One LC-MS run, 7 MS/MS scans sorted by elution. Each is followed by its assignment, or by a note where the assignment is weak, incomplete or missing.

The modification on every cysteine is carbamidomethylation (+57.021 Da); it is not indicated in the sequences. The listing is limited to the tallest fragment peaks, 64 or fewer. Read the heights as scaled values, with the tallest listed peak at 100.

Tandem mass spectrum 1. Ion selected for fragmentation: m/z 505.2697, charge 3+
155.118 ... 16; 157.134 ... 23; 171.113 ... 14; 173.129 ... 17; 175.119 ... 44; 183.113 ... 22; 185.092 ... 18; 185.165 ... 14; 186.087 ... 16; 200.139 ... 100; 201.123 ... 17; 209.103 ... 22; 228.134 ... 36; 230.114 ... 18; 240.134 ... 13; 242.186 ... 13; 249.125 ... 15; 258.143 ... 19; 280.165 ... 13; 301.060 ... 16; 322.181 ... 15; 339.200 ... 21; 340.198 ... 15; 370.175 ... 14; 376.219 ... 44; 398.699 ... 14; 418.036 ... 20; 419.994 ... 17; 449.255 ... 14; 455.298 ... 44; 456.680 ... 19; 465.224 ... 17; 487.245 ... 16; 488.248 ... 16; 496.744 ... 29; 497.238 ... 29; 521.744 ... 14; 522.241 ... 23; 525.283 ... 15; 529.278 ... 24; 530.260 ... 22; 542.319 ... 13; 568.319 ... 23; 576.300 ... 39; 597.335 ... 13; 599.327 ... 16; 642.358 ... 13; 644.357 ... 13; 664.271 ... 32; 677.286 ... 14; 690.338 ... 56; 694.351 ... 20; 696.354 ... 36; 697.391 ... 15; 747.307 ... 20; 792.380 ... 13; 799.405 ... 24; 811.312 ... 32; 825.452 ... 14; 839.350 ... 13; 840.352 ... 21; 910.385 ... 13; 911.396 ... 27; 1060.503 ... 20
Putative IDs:
1. NLKVPSGQNAETQK - good, 90%
Peaks accounted for: {"a2": 200.139, "b2": 228.134, "y2-NH3": 258.143, "b3-NH3": 339.200, "internal PSGQ": 370.175, "y3": 376.219, "b4": 455.298, "y10-NH3++": 521.744, "y10++": 530.260, "y5": 576.300, "y6": 690.338}

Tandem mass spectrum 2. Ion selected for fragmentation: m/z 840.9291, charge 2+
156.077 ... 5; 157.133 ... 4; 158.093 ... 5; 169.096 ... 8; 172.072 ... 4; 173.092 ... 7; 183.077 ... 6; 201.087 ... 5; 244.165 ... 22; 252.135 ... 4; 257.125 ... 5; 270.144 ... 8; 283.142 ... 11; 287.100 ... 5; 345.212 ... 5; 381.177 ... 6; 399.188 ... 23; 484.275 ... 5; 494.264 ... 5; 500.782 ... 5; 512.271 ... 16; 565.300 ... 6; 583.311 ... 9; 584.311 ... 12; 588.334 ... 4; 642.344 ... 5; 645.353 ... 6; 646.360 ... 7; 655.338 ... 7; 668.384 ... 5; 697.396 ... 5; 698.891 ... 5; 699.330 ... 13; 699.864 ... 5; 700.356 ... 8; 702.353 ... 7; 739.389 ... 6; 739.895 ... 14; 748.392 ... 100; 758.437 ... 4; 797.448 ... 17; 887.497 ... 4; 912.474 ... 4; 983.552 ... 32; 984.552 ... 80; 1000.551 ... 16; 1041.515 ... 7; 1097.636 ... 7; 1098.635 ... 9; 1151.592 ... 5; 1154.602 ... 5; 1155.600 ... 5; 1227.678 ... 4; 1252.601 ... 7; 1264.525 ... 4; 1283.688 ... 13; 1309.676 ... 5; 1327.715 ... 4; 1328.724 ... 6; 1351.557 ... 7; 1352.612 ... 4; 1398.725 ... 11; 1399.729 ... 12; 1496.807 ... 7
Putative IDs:
1. NAPPFLEDPNQLTPK - firm, 99%
Peaks accounted for: {"a2": 158.093, "y2": 244.165, "b3": 283.142, "y3": 345.212, "internal PPFLED": 699.330, "y12++": 699.864, "y13-H2O++": 739.389, "y13++": 748.392, "y7": 797.448, "y8": 912.474, "y9": 1041.515, "y10": 1154.602, "y10 iso1": 1155.600, "y12": 1398.725, "y12 iso1": 1399.729}
Further peaks fit a co-eluting peptide: ALPATEIPGALGPVTSGK/2 at m/z 839.97, with b6 583.311, y6 588.334, y7 645.353, y8 758.437, y11 983.552

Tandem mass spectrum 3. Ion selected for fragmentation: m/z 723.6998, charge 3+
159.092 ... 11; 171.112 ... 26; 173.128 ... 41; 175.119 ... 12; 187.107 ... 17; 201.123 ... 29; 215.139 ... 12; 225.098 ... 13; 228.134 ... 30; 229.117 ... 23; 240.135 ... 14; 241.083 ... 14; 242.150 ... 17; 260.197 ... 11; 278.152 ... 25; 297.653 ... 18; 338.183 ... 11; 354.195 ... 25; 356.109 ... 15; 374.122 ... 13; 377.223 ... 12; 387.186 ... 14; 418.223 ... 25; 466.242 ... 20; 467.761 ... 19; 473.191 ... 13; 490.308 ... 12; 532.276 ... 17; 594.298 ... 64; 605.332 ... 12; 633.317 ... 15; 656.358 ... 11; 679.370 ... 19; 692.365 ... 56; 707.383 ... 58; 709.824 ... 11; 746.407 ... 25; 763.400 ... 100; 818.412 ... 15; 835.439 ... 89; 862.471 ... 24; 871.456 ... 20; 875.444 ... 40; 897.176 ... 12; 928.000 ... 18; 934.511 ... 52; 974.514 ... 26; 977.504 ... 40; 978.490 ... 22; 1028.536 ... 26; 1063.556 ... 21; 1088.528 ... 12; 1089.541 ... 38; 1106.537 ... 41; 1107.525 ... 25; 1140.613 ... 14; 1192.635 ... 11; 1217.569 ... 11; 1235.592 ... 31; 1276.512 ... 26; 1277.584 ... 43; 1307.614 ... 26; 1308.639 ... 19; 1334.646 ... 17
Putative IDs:
1. SHIQQLQVEEDVASDLVMK - firm, 99%
Peaks accounted for: {"internal VE-CO": 201.123, "b2": 225.098, "internal VE": 229.117, "internal IQ": 242.150, "y2": 278.152, "b5++": 297.653, "b3": 338.183, "b6++": 354.195, "internal EED-H2O": 356.109, "internal EED": 374.122, "y3": 377.223, "internal ASDL": 387.186, "b7++": 418.223, "b4": 466.242, "b8++": 467.761, "internal VEED": 473.191, "y4": 490.308, "b9++": 532.276, "b5": 594.298, "y5": 605.332, "y6": 692.365, "b6": 707.383, "y7": 763.400, "b7-NH3": 818.412, "b7": 835.439, "y8": 862.471, "b8": 934.511, "y9": 977.504, "b9": 1063.556, "y10-H2O": 1088.528, "y10": 1106.537, "y11-H2O": 1217.569, "y11": 1235.592, "b11": 1307.614, "y12": 1334.646}
Further peaks fit a co-eluting peptide: VAGMDVELTVEER/2 at m/z 724.35, with b2 171.112, y1 175.119, b3 228.134, y5 633.317, y6 746.407, y7 875.444, y8 974.514, y9 1089.541

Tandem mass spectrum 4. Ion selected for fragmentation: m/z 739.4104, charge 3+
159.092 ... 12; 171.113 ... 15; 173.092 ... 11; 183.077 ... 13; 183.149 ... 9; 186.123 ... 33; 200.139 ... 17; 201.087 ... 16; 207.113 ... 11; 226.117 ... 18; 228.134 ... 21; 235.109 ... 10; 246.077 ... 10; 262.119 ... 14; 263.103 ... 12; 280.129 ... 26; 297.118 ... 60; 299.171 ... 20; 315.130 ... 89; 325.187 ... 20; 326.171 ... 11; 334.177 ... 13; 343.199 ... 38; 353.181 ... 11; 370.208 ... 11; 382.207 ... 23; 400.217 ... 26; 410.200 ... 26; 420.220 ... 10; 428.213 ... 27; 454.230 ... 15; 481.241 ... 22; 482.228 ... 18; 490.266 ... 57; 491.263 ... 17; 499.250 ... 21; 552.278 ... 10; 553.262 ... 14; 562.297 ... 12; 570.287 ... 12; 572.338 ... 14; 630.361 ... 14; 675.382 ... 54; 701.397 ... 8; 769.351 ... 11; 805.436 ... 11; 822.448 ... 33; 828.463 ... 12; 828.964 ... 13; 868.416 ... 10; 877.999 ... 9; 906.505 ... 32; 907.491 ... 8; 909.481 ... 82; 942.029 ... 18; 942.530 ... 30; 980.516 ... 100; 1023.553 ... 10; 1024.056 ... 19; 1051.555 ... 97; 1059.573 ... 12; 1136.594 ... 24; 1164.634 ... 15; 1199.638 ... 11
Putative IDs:
1. VAYAGVEVDELGKVLTPTQVK - good, 90%
Peaks accounted for: {"b2": 171.113, "b3": 334.177, "y5": 572.338, "y15++": 828.463, "y15++ iso1": 828.964, "y16++": 877.999, "y17++": 906.505, "y18++": 942.029, "y18++ iso1": 942.530, "y19++": 1023.553, "y19++ iso1": 1024.056}
Further peaks fit a co-eluting peptide: EANLAASFGKPINF/2 at m/z 739.88, with b2 201.087, y2 280.129, b3 315.130, b4 428.213, y4 490.266, b5 499.250, b6 570.287, y6 675.382, y7 822.448, y8 909.481, y9 980.516, y10 1051.555, y11 1164.634, b12 1199.638

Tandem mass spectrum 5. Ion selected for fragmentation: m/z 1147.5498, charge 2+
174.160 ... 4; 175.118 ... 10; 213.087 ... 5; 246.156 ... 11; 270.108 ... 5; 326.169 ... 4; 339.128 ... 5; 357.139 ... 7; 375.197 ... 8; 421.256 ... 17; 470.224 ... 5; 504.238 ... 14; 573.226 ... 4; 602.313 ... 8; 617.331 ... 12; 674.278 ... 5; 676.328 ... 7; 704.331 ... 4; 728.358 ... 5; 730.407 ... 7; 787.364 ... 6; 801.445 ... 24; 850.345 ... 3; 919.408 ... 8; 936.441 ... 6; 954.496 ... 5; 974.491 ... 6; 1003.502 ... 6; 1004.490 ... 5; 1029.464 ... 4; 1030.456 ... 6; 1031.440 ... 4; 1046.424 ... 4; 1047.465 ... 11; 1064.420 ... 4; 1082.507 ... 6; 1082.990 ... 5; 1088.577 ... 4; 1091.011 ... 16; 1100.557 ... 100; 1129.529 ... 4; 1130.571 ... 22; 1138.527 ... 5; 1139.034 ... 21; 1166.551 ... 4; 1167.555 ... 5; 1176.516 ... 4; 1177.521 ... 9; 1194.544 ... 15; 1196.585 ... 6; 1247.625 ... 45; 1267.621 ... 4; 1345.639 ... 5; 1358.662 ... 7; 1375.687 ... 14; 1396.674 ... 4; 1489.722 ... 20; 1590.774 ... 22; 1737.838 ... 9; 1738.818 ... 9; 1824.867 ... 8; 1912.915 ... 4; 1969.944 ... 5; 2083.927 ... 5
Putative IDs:
1. LPDGSSFTNQFPSDALLEEAR - firm, 99%
Peaks accounted for: {"y1": 175.118, "internal PD": 213.087, "y2": 246.156, "internal PDG": 270.108, "b3": 326.169, "internal PDGS": 357.139, "y3": 375.197, "b5": 470.224, "y4": 504.238, "y5": 617.331, "a7": 676.328, "b7": 704.331, "y6": 730.407, "b8-H2O": 787.364, "y7": 801.445, "b9": 919.408, "y9": 1003.502, "b10-H2O": 1029.464, "b10-NH3": 1030.456, "b10": 1047.465, "y20++": 1091.011, "y10": 1100.557, "prec-H2O++": 1138.527, "prec-NH3++": 1139.034, "a11": 1166.551, "a11 iso1": 1167.555, "b11-H2O": 1176.516, "b11-NH3": 1177.521, "b11": 1194.544, "y11": 1247.625, "y12-NH3": 1358.662, "y12": 1375.687, "y13": 1489.722, "y14": 1590.774, "y15": 1737.838, "y16": 1824.867, "y19": 2083.927}

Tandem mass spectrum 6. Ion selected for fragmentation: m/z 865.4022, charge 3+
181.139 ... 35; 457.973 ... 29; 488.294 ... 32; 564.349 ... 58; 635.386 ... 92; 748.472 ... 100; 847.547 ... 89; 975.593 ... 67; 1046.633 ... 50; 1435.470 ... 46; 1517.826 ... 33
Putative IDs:
1. SEEEEEEDEDVDLAQVLAYLLR - good, 90%
Peaks accounted for: {"y8++": 488.294, "y4": 564.349, "y5": 635.386, "y6": 748.472, "y7": 847.547, "y8": 975.593, "y9": 1046.633, "b12": 1435.470}

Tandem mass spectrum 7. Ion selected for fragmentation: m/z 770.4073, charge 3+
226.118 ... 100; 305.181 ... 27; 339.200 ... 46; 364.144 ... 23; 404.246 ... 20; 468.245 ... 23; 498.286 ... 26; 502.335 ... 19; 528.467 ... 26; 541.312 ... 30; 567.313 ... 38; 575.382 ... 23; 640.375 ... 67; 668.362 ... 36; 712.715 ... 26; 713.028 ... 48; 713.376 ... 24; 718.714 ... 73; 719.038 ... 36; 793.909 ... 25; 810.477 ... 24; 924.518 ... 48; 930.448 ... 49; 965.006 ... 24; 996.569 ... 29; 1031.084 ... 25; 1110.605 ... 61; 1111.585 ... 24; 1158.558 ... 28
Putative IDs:
1. GVPQIEVTFDLDANGIVHVSAK - tentative, 45%
2. GVPQIEVTFDIDANGIVHVSAK - tentative, 45%
The sequence fits with Ile and with Leu.
Peaks accounted for for the first candidate: {"y3": 305.181, "internal PQI": 339.200, "y4": 404.246, "internal PQIE": 468.245, "y10++": 498.286, "y5": 541.312, "internal PQIEV": 567.313, "y6": 640.375, "internal PQIEVT": 668.362, "y15++": 793.909, "y8": 810.477, "y9": 924.518, "y11": 1110.605}

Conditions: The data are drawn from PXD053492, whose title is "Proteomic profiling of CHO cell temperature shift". Organism: Cricetulus griseus. The sample: strain: CHO-K1 (monoclonal antibody producing); material: cells; medium: SFM-II; treatment: 37 °C (no shift). The sample was digested using trypsin. Instrument used: Orbitrap Eclipse. Fragmentation used: HCD.